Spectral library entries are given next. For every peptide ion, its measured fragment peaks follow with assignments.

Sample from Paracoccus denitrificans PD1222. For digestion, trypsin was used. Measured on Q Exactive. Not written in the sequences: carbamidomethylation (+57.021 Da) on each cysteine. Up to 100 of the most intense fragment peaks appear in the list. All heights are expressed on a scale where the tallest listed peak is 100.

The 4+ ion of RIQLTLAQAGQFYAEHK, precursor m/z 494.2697
136.076 9 imm. Y
143.118 2
147.113 2 y1+
153.103 7
155.081 3
155.118 3
157.134 4
166.050 2
169.134 24
171.076 5
171.113 6
172.108 2
173.129 15
175.120 11
181.097 5
183.077 5
183.113 16
183.149 14
186.087 5
187.145 9
197.129 16
199.108 2
199.181 2
199.630 2 b3++
200.103 12
201.123 12
203.103 6
211.144 9
215.139 5
231.097 8
239.139 2
242.198 2 a2+
257.124 5
266.161 4 y2-H2O+
270.192 6 b2+
283.693 3
284.160 25
294.181 17
297.691 6 b5-H2O++
306.694 5 b5++
312.193 2
313.188 2
340.235 2
343.703 47
363.701 4
368.157 2
385.179 3
385.222 70
394.228 14
395.206 2 y3-H2O+
398.252 21 b3+
419.245 8
419.731 5
461.801 7
476.262 56
483.343 8 a4+
484.252 9 y4+
484.340 1
511.337 13 b4+
514.216 2
525.751 5 y9++
529.347 2
530.347 5
549.325 1
568.360 5
580.777 4 y10-H2O++
581.275 7 y10-NH3++
584.389 2 a5+
589.346 27
594.372 13 b5-H2O+
612.382 15 b5+
625.298 2 y11++
627.300 4
643.431 6
645.259 2
647.315 9 y5+
648.297 2
661.315 2
676.376 2
677.386 5
682.340 3
686.399 100
697.474 3 a6+
725.467 14 b6+
726.471 18
740.325 2
744.317 2
756.522 7
758.336 9
787.445 22
790.470 13
794.380 8 y6+
825.529 2
829.412 2
839.404 1
857.397 4
874.479 33
889.531 6
979.464 10 y8+
1050.495 9 y9+
Confidence in the match: 99%

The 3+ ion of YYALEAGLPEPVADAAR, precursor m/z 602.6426
129.103 9
130.066 52
132.648 4
136.076 69 imm. Y
143.118 53 internal-GL-CO
147.113 7
157.134 6 internal-AL-CO
158.093 7 y1-NH3+
158.260 4
169.098 7
169.134 22 internal-PV-CO
170.060 6
171.113 8 internal-GL
173.129 7
175.106 5
175.119 45 y1+
175.286 4
183.078 5 internal-EA-H2O
185.129 8 internal-AL
185.166 4
197.129 10 internal-PV
199.108 38 internal-PE-CO
200.103 6
201.087 4 internal-EA
201.123 6
211.144 5 internal-LP
213.160 7
215.140 6
226.119 5
227.102 43 internal-PE
235.110 4 internal-YA
235.145 16
239.104 5
245.778 4
258.108 6 internal-EAG
272.173 7
299.139 20 a2+
311.210 5
317.193 17 y3+
327.134 8 b2+
336.669 8
345.224 5
350.193 31 y7++
357.215 6
378.167 9
386.206 5
398.172 7 b3+
432.221 9 y4+
460.251 8
463.244 6 y9++
472.294 6
497.282 23
503.259 44 y5+
504.256 7
585.336 5
605.296 6
618.359 8
672.335 29
699.380 100 y7+
766.354 5
797.455 15
828.441 11
842.431 6
925.484 32 y9+
941.545 9
Confidence in the match: 99%

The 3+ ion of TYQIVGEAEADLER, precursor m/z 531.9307
110.072 26
115.087 6
116.071 4
120.081 41
129.102 23
130.065 42
130.087 5
132.081 7
136.076 53 imm. Y
141.066 6
141.102 77
143.118 7
147.113 16
155.082 20
157.098 6
157.134 15
158.093 6 y1-NH3+
159.077 14
159.092 34
166.062 5
170.046 5
171.113 17
173.092 27
173.129 21
175.119 91 y1+
183.077 11
183.113 7
183.149 4
184.061 5
185.129 14
185.165 5
187.071 39
187.087 22
196.145 5
197.129 17
201.088 42
201.123 24
214.155 14
215.139 14
226.118 6
228.135 5
229.118 6
234.124 13
235.120 17
237.124 58 a2+
242.150 14
243.133 5
258.109 5 internal-GEA
258.146 6
261.157 7
262.119 12
265.118 22 b2+
272.176 35
285.155 27
286.140 5 internal-VGE
287.137 13 y2-NH3+
288.083 14
288.202 5
292.130 14
300.174 22
304.161 27 y2+
322.186 4
330.183 4
361.186 4
372.230 5
375.164 5 b3-H2O+
381.214 5
393.177 60 b3+
401.179 5
404.230 6
416.256 4
417.247 67 y3+
460.290 6
486.272 15
504.279 14 internal-YQIV
506.254 25
515.239 4
591.284 4
603.310 100 y5+
619.391 5
633.372 4
635.357 5
660.315 4
674.385 5
675.388 15
706.386 7
714.349 12 y6-H2O+
732.352 45 y6+
748.440 25
749.430 4
761.413 45
762.419 99
791.397 6 b7+
803.391 29 y7+
819.472 6
948.504 7
989.458 17 y9+
1043.507 7
1044.497 4 b10-H2O+
1088.524 4 y10+
Confidence in the match: 99%